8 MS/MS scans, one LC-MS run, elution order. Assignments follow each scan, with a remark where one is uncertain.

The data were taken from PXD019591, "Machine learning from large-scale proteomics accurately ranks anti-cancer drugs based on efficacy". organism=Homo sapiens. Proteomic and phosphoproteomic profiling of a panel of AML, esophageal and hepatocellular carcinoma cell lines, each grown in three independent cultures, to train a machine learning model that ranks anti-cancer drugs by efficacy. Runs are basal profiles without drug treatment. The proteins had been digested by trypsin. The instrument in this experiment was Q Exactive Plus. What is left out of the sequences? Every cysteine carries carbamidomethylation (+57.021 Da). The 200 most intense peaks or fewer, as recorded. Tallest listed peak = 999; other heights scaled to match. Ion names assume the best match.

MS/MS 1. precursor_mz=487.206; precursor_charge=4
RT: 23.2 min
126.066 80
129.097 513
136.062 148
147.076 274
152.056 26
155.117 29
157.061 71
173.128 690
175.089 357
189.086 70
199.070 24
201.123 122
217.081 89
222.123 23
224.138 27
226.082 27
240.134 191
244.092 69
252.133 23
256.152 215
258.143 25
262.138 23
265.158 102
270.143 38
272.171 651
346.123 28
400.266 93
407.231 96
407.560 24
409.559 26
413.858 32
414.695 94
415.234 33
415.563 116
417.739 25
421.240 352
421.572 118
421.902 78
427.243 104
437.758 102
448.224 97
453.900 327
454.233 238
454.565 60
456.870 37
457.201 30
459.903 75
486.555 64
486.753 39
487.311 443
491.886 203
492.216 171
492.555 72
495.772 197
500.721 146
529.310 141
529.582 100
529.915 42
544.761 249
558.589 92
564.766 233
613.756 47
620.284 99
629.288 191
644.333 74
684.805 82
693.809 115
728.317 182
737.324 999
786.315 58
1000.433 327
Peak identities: {"272.171": "y2", "400.266": "y3", "529.310": "y4", "265.158": "y4++", "644.333": "y5", "613.756": "y10++", "786.315": "y13++", "256.152": "y4-H2O++", "414.695": "y7-H3PO4++", "1000.433": "y9-H3PO4", "500.721": "y9-H3PO4++", "564.766": "y10-H3PO4++", "629.288": "y11-H3PO4++", "693.809": "y12-H3PO4++", "737.324": "y13-H3PO4++", "157.061": "b2-H2O", "244.092": "b3-H2O", "147.076": "a2", "173.128": "internal-SI-CO", "189.086": "internal-SE-CO", "199.070": "internal-SE-H2O", "201.123": "internal-SI", "217.081": "internal-SE", "240.134": "internal-EK-H2O", "258.143": "internal-EK", "346.123": "internal-SEE"}
Interpretation: SSSISEEKGDS[+79.9663]DDEKPR
ID confidence: 0.99
Bond coverage: 6 of 16
Protein's organism: Homo sapiens
Neutral mass: 1944.795 Da

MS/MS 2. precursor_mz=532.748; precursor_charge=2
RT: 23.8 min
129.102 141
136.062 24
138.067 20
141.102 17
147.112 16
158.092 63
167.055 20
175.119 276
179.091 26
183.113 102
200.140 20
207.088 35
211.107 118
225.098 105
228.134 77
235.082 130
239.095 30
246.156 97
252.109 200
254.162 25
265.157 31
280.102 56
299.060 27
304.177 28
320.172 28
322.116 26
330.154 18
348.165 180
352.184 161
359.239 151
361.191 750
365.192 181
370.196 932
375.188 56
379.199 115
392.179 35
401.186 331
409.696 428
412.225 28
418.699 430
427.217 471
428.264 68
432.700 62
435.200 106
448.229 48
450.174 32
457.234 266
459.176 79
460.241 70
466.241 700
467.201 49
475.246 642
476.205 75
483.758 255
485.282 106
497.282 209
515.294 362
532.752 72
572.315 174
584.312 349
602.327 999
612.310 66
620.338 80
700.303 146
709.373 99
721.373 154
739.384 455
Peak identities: {"175.119": "y1", "246.156": "y2", "359.239": "y3", "700.303": "y6", "476.205": "y8++", "228.134": "b2", "365.192": "b3", "158.092": "y1-NH3", "428.264": "y4-H3PO4", "515.294": "y5-H3PO4", "602.327": "y6-H3PO4", "739.384": "y7-H3PO4", "370.196": "y7-H3PO4++", "427.217": "y8-H3PO4++", "467.201": "y8-H2O++", "211.107": "b2-NH3", "348.165": "b3-NH3", "435.200": "b4-NH3", "200.140": "a2", "483.758": "prec-H3PO4++", "532.752": "prec++", "207.088": "internal-HS-H2O", "225.098": "internal-HS", "252.109": "internal-NH"}
Interpretation: INHSSS[+79.9663]LAR
ID confidence: 0.90
Lower-ranked matches: INHSS[+79.9663]SLAR (0.10)
Bond coverage: 6 of 8
Protein's organism: Homo sapiens
Neutral mass: 1063.481 Da

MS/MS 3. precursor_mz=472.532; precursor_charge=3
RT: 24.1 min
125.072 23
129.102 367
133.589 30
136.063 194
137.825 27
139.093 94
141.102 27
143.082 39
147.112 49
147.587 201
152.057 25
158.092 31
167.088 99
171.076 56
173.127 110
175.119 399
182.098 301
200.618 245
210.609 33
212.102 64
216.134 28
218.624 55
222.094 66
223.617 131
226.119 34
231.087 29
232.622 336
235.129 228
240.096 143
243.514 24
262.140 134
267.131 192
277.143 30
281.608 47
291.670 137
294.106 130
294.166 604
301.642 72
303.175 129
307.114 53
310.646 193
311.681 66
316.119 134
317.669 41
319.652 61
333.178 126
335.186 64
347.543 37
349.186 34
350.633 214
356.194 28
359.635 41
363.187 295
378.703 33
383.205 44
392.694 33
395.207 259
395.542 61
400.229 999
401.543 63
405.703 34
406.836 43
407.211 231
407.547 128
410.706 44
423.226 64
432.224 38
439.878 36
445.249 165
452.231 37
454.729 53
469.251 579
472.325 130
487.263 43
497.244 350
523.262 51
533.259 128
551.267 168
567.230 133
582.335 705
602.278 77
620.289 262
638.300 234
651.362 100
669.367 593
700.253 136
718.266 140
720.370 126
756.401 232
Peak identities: {"175.119": "y1", "303.175": "y2", "400.229": "y3", "200.618": "y3++", "567.230": "y4", "294.166": "b2", "147.587": "b2++", "231.087": "b3++", "281.608": "b4++", "158.092": "y1-NH3", "383.205": "y3-NH3", "469.251": "y4-H3PO4", "235.129": "y4-H3PO4++", "582.335": "y5-H3PO4", "291.670": "y5-H3PO4++", "669.367": "y6-H3PO4", "335.186": "y6-H3PO4++", "756.401": "y7-H3PO4", "378.703": "y7-H3PO4++", "277.143": "b2-NH3", "363.187": "b3-H3PO4", "182.098": "b3-H3PO4++", "232.622": "b4-H3PO4++", "551.267": "b5-H3PO4", "316.119": "b5-H2O++", "638.300": "b6-H3PO4", "718.266": "b6-H2O", "319.652": "b6-H3PO4++", "359.635": "b6-H2O++", "439.878": "prec-H3PO4+++", "226.119": "internal-PQ"}
Interpretation: RHS[+79.9663]TSSLS[+79.9663]PQR
ID confidence: 0.98
Bond coverage: 7 of 10
Protein's organism: Homo sapiens
Neutral mass: 1414.574 Da

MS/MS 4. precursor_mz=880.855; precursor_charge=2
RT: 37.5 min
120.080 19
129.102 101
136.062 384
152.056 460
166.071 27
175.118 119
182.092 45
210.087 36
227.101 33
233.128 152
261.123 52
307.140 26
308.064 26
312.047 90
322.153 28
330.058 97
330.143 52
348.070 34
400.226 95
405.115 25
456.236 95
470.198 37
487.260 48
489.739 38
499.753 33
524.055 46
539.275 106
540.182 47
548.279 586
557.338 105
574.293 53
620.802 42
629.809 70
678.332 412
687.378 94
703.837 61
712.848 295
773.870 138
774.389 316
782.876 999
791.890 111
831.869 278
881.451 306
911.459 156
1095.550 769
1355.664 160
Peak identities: {"175.118": "y1", "400.226": "y3", "487.260": "y4", "574.293": "y5", "687.378": "y6", "911.459": "y8", "456.236": "y8++", "499.753": "y9++", "1095.550": "y10", "548.279": "y10++", "629.809": "y11++", "1355.664": "y12", "678.332": "y12++", "539.275": "y10-H2O++", "620.802": "y11-H2O++", "712.848": "y13-H3PO4++", "308.064": "b3-H3PO4", "405.115": "b4-H3PO4", "831.869": "prec-H3PO4++", "233.128": "internal-PY-CO", "261.123": "internal-PY"}
Interpretation: S[+79.9663]AS[+79.9663]PYPSHSLSSPQR
ID confidence: 0.99
Bond coverage: 10 of 14
Protein's organism: Homo sapiens
Neutral mass: 1759.695 Da

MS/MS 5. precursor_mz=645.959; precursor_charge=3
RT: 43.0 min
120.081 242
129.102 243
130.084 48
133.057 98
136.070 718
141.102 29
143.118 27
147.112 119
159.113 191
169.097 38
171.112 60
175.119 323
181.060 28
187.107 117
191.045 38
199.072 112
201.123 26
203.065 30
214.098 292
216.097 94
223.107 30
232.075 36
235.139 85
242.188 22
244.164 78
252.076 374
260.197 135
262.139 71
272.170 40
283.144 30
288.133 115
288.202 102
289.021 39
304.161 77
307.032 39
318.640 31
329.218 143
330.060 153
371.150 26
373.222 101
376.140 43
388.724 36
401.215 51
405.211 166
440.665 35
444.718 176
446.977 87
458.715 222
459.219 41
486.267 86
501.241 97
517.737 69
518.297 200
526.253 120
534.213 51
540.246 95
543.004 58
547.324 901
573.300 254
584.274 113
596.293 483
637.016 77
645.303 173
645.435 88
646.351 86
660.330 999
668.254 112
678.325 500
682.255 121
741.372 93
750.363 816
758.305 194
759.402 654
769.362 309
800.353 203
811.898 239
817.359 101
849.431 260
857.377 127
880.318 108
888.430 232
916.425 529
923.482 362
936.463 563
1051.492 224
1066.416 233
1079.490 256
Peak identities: {"175.119": "y1", "288.202": "y2", "758.305": "y6", "857.377": "y7", "216.097": "b2", "501.241": "b4", "769.362": "b7", "916.425": "b8", "458.715": "b8++", "1079.490": "b9", "540.246": "b9++", "486.267": "y4-H2O", "573.300": "y5-H3PO4", "660.330": "y6-H3PO4", "759.402": "y7-H3PO4", "811.898": "y14-H3PO4++", "199.072": "b2-NH3", "888.430": "a8", "1051.492": "a9", "678.325": "internal-PGNFYV", "120.081": "Imm-F", "459.219": "b8++ M+1"}
Interpretation: SQERPGNFYVSS[+79.9663]ESIR
ID confidence: 0.50
Lower-ranked matches: SQERPGNFYVSSES[+79.9663]IR (0.45)
Protein's organism: Homo sapiens
Neutral mass: 1934.855 Da

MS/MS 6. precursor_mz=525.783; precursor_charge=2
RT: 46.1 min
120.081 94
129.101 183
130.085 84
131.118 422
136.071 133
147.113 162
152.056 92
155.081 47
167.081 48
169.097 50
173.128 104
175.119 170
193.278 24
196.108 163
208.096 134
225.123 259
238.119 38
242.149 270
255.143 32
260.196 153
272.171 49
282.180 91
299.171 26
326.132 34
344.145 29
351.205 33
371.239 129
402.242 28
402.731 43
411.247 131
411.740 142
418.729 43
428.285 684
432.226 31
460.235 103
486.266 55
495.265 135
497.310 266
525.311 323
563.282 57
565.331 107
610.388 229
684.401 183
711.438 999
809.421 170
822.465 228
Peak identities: {"147.113": "y1", "260.196": "y2", "428.285": "y4", "809.421": "y7", "242.149": "b2", "129.101": "y1-H2O", "130.085": "y1-NH3", "497.310": "y5-H3PO4", "610.388": "y6-H3PO4", "711.438": "y7-H3PO4", "460.235": "y8-H2O++", "225.123": "b2-NH3", "169.097": "internal-PA", "282.180": "internal-PAL"}
Interpretation: LQTLS[+79.9663]PALK
ID confidence: 0.98
Bond coverage: 4 of 8
Protein's organism: Homo sapiens
Neutral mass: 1049.551 Da

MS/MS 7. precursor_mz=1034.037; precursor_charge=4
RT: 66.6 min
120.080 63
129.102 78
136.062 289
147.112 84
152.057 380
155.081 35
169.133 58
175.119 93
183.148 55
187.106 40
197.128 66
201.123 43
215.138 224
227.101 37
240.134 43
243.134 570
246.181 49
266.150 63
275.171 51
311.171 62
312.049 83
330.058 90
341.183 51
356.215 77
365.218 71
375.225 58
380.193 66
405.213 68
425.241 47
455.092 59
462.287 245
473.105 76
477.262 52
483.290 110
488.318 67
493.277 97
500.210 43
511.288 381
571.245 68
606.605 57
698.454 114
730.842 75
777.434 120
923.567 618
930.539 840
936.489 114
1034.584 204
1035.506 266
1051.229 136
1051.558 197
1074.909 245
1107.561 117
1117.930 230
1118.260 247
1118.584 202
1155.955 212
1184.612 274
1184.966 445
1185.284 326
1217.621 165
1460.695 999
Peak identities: {"175.119": "y1", "488.318": "y4", "698.454": "y6", "923.567": "y9", "462.287": "y9++", "930.539": "y18++", "936.489": "y26+++", "1107.561": "y31+++", "243.134": "b2", "356.215": "b3", "215.138": "a2"}
Interpretation: LELQSLEAAEIEPEAQAQRS[+79.9663]PRPTGSDLLPGAPILSLR
ID confidence: 0.40
Lower-ranked matches: LELQS[+79.9663]LEAAEIEPEAQAQRSPRPTGSDLLPGAPILSLR (0.15); something unlisted (0.45)
Neutral mass: 4132.119 Da

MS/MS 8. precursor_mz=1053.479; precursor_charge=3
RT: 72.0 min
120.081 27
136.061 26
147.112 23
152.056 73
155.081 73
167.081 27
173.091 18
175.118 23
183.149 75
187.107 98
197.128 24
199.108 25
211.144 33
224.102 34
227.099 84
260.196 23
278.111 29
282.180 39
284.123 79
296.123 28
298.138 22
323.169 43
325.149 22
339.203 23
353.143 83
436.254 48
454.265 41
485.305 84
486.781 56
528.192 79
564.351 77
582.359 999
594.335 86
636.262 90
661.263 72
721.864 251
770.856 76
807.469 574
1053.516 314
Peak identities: {"147.112": "y1", "260.196": "y2", "485.305": "y4", "582.359": "y5", "807.469": "y7", "770.856": "y14++", "721.864": "y14-H3PO4++", "155.081": "internal-GP", "183.149": "internal-PL-CO", "211.144": "internal-PL", "282.180": "internal-PLA", "284.123": "internal-GPE", "323.169": "internal-PQP", "339.203": "internal-PQL", "436.254": "internal-PPQL", "528.192": "internal-PEEGD"}
Interpretation: LS[+79.9663]LTSDPEEGDPLALGPES[+79.9663]PGEPQPPQLK
ID confidence: 0.25
Lower-ranked matches: LSLTS[+79.9663]DPEEGDPLALGPES[+79.9663]PGEPQPPQLK (0.25); LSLT[+79.9663]SDPEEGDPLALGPES[+79.9663]PGEPQPPQLK (0.10); something unlisted (0.40)
Neutral mass: 3157.415 Da